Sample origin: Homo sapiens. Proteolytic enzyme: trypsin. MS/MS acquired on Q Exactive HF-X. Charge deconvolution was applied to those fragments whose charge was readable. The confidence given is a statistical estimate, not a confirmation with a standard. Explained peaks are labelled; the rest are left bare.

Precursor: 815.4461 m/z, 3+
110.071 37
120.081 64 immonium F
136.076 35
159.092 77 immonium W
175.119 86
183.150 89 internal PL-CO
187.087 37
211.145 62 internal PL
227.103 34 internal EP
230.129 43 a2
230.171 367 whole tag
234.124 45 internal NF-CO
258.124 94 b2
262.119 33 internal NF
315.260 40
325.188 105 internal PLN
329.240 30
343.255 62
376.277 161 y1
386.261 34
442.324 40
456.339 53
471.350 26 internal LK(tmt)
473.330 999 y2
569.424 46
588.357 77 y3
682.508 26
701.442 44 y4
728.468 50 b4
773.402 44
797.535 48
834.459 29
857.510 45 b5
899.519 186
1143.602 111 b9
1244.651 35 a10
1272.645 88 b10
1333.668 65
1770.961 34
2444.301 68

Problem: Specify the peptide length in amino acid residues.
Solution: A total of 18 residues.

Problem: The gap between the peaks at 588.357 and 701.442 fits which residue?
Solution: The gap is 113.085, which matches leucine or isoleucine (L/I), residue mass 113.084.

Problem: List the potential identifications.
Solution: AWLK(tmt)EGGGDEPLNFLDPK(tmt) [secure]